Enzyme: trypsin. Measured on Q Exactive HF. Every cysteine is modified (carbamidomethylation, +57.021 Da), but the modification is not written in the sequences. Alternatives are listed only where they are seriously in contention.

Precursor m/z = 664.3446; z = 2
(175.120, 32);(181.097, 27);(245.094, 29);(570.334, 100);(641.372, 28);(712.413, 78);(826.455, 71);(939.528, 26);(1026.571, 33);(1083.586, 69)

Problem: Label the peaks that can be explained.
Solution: y1 +R 175.120, y5 570.334, y6 +A 641.372, y7 +A 712.413, y8 +N 826.455, y9 +L 939.528, y10 +S 1026.571, y11 +G 1083.586, b2 +M(+15.99)P 245.094, b2-CH4SO 181.097

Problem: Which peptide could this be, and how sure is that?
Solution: M(+15.99)PGSLNAAPLNAR
ID confidence: 98%

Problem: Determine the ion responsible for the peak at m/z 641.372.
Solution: The peak at m/z 641.372 is assigned to y6, which represents the last 6 residues (APLNAR), charge 1+.

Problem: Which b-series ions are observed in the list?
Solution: b2.

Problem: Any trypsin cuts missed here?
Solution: No.

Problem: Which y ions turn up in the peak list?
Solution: y1, y5, y6, y7, y8, y9, y10 and y11.